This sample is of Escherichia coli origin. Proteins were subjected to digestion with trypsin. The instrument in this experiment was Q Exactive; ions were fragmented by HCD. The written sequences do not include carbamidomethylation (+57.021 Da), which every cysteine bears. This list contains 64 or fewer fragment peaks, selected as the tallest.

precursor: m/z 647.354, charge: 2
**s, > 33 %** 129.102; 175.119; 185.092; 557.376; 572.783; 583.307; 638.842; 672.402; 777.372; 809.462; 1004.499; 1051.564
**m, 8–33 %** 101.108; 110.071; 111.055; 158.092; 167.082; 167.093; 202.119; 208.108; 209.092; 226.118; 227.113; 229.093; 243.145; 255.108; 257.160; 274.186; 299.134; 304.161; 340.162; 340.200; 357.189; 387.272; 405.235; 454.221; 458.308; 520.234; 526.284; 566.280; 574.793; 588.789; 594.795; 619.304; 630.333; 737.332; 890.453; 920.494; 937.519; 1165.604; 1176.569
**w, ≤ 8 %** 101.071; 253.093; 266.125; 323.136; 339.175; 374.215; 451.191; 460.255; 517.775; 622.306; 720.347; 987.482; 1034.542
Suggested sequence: KNNQHDVAIVR (confidence 99%)
Molecular formula: C54H92N20O17 | Share of listed intensity explained: 58% | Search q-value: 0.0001
Annotated peaks:
Imm-Q	101.071
a1	101.108
Imm-H	110.071
y1-NH3	158.092
y1	175.119
b2-NH3	226.118
int(NN)	229.093
b2	243.145
int(HD)	253.093
y2-NH3	257.160
int(QH)	266.125
y2	274.186
b3-H2O	339.175
b3-NH3	340.162
b3	357.189
y3	387.272
y7++	405.235
b8++	454.221
y4	458.308
y8-H2O++	460.255
y9-NH3++	517.775
y9++	526.284
y5	557.376
y10-NH3++	574.793
y10++	583.307
b5	622.306
parent-NH3++	638.842
y6	672.402
b6	737.332
y7	809.462
y8-NH3	920.494
y8	937.519
y9-NH3	1034.542
y9	1051.564
y10	1165.604